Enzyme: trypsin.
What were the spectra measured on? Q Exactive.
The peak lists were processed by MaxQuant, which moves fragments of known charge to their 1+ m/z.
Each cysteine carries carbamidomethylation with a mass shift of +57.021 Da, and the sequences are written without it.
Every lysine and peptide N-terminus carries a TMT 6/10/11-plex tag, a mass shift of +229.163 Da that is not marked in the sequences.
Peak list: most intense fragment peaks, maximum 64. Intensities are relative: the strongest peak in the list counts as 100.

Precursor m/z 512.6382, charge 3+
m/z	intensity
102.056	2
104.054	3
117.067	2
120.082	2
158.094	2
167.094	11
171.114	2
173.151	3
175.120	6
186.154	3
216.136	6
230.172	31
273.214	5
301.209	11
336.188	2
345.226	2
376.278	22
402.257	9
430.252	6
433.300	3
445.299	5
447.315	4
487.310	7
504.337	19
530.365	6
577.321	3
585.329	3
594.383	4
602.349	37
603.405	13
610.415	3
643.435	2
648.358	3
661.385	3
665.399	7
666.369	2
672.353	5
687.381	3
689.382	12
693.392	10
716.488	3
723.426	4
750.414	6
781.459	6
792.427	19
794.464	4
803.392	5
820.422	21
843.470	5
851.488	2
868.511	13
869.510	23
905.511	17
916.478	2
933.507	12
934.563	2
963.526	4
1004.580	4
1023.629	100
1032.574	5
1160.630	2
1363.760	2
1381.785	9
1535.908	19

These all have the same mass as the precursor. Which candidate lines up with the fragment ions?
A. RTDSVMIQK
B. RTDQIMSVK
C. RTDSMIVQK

(C)

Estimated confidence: 0.99
Peak annotations:
ion	m/z
b3	602.349
whole tag	230.172
y1	376.278
b5	820.422
precursor	1535.908
a5	792.427
y2	504.337
a6	905.511
y3	603.405
b6	933.507
b4	689.382
b5-NH3	803.392
b7	1032.574
b4-NH3	672.353
a7	1004.580
immonium M	104.054
y4	716.488
a4	661.385
y6	934.563
b4-H2O++	336.188
b8	1160.630
b6-NH3	916.478